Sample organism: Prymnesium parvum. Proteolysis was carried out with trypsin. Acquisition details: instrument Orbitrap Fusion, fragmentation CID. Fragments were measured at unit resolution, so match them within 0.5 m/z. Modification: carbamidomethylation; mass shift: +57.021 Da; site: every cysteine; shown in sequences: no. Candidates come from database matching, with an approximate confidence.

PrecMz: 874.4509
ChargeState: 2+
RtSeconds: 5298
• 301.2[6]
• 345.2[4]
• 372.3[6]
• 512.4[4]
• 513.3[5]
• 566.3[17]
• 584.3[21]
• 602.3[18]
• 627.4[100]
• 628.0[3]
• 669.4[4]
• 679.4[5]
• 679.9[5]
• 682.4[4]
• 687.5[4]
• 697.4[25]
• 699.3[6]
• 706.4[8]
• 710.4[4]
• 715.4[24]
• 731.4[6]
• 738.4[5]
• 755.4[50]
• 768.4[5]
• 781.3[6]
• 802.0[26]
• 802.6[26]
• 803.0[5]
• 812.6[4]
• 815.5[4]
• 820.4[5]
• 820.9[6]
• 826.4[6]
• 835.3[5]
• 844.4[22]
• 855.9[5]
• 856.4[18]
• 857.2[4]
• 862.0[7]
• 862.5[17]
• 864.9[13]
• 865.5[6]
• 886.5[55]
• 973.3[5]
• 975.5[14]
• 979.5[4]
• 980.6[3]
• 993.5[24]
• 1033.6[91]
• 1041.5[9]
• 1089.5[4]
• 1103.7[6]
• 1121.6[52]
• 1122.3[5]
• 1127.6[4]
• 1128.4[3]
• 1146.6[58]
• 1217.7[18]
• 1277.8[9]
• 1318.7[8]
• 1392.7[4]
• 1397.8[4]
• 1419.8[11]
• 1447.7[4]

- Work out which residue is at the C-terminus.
  K = lysine.

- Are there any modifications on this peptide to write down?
  The answer is no.

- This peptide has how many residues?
  Length: 18 residues.

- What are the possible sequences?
  SAGITTAIFMQPSAAGPK [near certain]

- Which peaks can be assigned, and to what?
  y4 372.3 | y6-H2O 512.4 | b7-H2O 584.3 | b7 602.3 | y7 627.4 | a8 687.5 | b8-H2O 697.4 | y14^2+ 710.4 | b8 715.4 | y8-NH3 738.4 | y8 755.4 | b9-H2O 844.4 | b9 862.5 | precursor-H2O^2+ 865.5 | y9 886.5 | b10-H2O 975.5 | b10 993.5 | y10 1033.6 | b11-H2O 1103.7 | b11 1121.6 | y11 1146.6 | y12 1217.7 | a13 1277.8 | y13 1318.7 | y14 1419.8 | b15 1447.7

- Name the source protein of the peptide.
  Late endosomal/lysosomal adaptor and MAPK and MTOR activator 5 (AB1Y20_022462, A0AB34JHM5), residues 75 to 92.